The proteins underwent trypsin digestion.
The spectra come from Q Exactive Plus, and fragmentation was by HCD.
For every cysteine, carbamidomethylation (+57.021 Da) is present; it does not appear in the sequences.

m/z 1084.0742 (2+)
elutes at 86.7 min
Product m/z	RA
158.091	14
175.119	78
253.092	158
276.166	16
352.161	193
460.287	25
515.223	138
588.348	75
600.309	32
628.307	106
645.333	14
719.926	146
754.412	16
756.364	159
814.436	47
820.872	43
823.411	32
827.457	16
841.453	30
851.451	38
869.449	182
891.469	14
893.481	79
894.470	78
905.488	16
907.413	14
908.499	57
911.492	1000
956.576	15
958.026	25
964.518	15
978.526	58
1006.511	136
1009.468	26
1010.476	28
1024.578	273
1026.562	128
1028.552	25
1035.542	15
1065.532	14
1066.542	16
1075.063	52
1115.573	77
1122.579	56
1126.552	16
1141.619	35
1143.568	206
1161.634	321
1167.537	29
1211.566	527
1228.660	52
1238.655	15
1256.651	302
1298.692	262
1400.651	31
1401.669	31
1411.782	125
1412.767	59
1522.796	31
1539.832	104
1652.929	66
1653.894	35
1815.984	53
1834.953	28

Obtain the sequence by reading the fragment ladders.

The precursor m/z of 1084.0742 at charge 2+ translates to a neutral mass of 2166.134 Da.

y ladder as read from the C-terminus, with water plus a proton (19.018) as the base:
y1 175.119: +156.101 = R
y2 276.166: +101.047 = T
y4 460.287: +184.121 = a gap that could be A + L/I
y5 588.348: +128.061 = Q
y7 814.436: +226.088 = a gap that could be E + P
y8 911.492: +97.056 = P
y9 1024.578: +113.086 = L/I
y10 1161.634: +137.056 = H
y11 1298.692: +137.058 = H
y12 1411.782: +113.090 = L/I
y13 1539.832: +128.050 = Q
y14 1652.929: +113.097 = L/I
y15 1815.984: +163.055 = Y
From the last y ion up to MH+: 351.16 = an unread stretch

Start at 1.007 (a proton) and follow the b series from the N-terminus:
b2 253.092: +252.085 = a gap that could be D + H
b3 352.161: +99.069 = V
b4 515.223: +163.062 = Y
b5 628.307: +113.084 = L/I
b6 756.364: +128.057 = Q
b7 869.449: +113.085 = L/I
b8 1006.511: +137.062 = H
b9 1143.568: +137.057 = H
b10 1256.651: +113.083 = L/I

These singly charged ions give only part of the sequence: <gap 252.085>VYLQLHHLP<gap 226.088>Q<gap 184.121>TR. Mass does not tell L from I, so L stands for either.

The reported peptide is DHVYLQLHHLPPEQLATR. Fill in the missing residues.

252.085 = DH (calculated 252.086)
226.088 = PE (calculated 226.095)
184.121 = LA (calculated 184.121)
Whole peptide: calculated 2166.133 Da, measured 2166.134.

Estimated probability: 99%
Assignments: y8 911.492 | y10 1161.634 | b10 1256.651 | y9 1024.578 | y11 1298.692 | b9 1143.568 | b3 352.161 | b7 869.449 | b6 756.364 | b2 253.092 | b4 515.223 | b8 1006.511 | y17++ 1026.562 | y12 1411.782 | b5 628.307 | y13 1539.832 | y8-H2O 893.481 | y1 175.119 | y8-NH3 894.470 | a9 1115.573 | y5 588.348 | y14 1652.929 | y15++ 908.499 | y15 1815.984 | a10 1228.660 | parent-H2O++ 1075.063 | y7 814.436 | a5 600.309 | y13-NH3 1522.796 | a7 841.453 | y16++ 958.026 | y4 460.287 | y2 276.166 | y1-NH3 158.091